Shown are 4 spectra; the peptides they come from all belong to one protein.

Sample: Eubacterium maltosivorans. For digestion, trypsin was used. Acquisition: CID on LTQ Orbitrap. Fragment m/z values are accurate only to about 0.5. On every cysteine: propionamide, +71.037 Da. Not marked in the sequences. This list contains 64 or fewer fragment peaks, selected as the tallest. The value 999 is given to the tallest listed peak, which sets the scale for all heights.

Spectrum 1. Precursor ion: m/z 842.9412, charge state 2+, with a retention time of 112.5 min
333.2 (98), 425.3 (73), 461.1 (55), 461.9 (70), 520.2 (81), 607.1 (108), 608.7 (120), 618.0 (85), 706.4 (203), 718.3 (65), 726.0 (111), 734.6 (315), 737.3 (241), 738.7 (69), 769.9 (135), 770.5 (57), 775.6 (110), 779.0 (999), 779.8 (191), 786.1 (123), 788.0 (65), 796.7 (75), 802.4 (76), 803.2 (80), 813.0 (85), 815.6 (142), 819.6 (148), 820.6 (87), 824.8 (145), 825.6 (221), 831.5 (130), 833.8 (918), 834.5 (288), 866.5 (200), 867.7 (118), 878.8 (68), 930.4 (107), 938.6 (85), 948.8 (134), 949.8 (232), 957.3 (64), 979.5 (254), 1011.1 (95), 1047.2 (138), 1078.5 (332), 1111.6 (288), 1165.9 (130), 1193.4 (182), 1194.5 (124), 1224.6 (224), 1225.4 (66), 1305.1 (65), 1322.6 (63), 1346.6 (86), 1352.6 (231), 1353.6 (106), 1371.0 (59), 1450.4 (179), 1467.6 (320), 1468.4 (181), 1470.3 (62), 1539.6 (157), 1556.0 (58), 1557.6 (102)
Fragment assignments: 333.2 [y3]; 461.1 [y4]; 737.3 [y6]; 866.5 [y7]; 979.5 [y8]; 1078.5 [y9]; 1193.4 [y10]; 1322.6 [y11]; 779.0 [y13^2+]; 607.1 [b5]; 706.4 [b6]; 819.6 [b7]; 1111.6 [b9]; 1224.6 [b10]; 1352.6 [b11]; 1467.6 [b12]; 734.6 [b12^2+]; 802.4 [b7-NH3]; 930.4 [b8-H2O]; 769.9 [b13^2+ or y13-H2O^2+]; 833.8 [prec-H2O^2+]; 820.6 [b7 isotope]; 867.7 [y7 isotope]; 1194.5 [y10 isotope]; 1353.6 [b11 isotope]; 1468.4 [b12 isotope]
Ranking:
1. KSFEDVLEYLKDAK (99%)

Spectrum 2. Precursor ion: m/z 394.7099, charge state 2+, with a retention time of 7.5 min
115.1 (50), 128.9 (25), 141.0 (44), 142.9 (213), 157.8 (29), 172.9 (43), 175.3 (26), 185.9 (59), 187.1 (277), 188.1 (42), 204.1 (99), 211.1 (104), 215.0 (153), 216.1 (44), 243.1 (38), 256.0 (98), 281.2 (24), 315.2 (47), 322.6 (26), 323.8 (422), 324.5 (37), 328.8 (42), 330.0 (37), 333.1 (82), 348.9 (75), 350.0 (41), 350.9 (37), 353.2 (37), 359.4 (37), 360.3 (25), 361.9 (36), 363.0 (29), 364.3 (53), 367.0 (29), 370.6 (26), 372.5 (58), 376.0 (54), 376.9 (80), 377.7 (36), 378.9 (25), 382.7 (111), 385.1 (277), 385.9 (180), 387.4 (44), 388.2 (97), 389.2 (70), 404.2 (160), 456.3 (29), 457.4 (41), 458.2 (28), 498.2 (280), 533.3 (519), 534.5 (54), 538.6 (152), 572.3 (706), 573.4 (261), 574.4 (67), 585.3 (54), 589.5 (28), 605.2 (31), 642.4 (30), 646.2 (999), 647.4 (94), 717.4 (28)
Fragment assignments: 204.1 [y2]; 333.1 [y3]; 404.2 [y4]; 533.3 [y5]; 646.2 [y6]; 323.8 [y6^2+]; 717.4 [y7]; 142.9 [b2]; 256.0 [b3]; 385.1 [b4]; 585.3 [b6]; 187.1 [y2-NH3]; 115.1 [a2]; 534.5 [y5 isotope]; 647.4 [y6 isotope]
Ranking:
1. AALEAEGK (99%)

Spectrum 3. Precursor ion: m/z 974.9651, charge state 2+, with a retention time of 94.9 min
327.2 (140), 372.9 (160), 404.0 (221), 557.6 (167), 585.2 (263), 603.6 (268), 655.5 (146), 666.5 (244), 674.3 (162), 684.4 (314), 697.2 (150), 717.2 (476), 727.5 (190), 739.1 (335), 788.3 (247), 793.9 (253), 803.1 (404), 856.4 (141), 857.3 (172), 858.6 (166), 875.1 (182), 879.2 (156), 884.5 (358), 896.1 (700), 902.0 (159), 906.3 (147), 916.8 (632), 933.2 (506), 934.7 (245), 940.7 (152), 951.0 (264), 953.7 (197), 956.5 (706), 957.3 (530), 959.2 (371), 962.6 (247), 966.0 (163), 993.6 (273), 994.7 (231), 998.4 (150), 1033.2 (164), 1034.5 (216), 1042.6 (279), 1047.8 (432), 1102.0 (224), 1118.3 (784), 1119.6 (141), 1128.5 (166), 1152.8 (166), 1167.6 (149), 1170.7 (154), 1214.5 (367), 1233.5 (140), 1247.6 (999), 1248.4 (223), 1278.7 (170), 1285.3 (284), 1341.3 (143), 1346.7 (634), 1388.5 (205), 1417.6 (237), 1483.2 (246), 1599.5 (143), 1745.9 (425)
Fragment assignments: 717.2 [y7]; 788.3 [y8]; 916.8 [y9]; 1047.8 [y10]; 1118.3 [y11]; 1247.6 [y12]; 1346.7 [y13]; 803.1 [y15^2+]; 896.1 [y17^2+]; 1745.9 [b17]; 902.0 [b18^2+]; 327.2 [b4-H2O]; 585.2 [b6-H2O]; 684.4 [b7-H2O]; 884.5 [b9-H2O]; 1214.5 [b12-H2O]; 674.3 [a7 or y13^2+]; 966.0 [prec-H2O^2+]; 1248.4 [y12 isotope]
Ranking:
1. TGGEEEVEAMKAALEAEGK (99%)

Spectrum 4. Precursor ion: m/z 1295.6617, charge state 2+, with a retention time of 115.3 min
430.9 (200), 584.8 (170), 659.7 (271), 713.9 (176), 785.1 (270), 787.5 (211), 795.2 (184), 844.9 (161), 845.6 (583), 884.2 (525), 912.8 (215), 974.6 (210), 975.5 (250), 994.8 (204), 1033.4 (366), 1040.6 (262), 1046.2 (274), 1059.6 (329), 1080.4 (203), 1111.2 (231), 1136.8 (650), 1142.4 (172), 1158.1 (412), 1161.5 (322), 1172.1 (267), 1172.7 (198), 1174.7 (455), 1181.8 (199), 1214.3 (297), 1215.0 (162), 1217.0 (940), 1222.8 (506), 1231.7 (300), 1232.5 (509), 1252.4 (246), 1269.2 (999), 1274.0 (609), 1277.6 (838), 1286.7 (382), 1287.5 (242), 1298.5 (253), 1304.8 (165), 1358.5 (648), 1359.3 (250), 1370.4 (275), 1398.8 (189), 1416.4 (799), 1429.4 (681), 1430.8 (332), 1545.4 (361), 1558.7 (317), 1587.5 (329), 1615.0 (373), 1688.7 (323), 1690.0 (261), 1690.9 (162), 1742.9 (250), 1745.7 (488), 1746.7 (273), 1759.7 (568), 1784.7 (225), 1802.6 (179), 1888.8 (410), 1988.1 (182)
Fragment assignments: 845.6 [y8]; 974.6 [y9]; 1174.7 [y11]; 1287.5 [y12]; 1358.5 [y13]; 1429.4 [y14]; 1688.7 [y16]; 844.9 [y16^2+]; 1759.7 [y17]; 1888.8 [y18]; 1988.1 [y19]; 994.8 [y19^2+]; 1217.0 [y23^2+]; 1033.4 [b10]; 1161.5 [b11]; 1232.5 [b12]; 1416.4 [b14]; 1545.4 [b15]; 1745.7 [b17]; 1802.6 [b18]; 1172.1 [b23^2+]; 1742.9 [y17-NH3]; 884.2 [b9-H2O]; 1214.3 [b12-H2O]; 1784.7 [b18-H2O]; 1286.7 [prec-H2O^2+]; 1359.3 [y13 isotope]; 1746.7 [b17 isotope]
Ranking:
1. TGGEEEVEAMKAALEAEGKEVLATK (90%)

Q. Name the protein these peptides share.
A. 5,10-methylenetetrahydrofolate reductase (CPZ25_011930, A0A4P9C970).

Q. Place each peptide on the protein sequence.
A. KSFEDVLEYLKDAK (7-20), TGGEEEVEAMKAALEAEGK (36-54), TGGEEEVEAMKAALEAEGKEVLATK (36-60), AALEAEGK (47-54).

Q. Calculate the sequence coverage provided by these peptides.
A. 39 of 221 residues, which is 18%.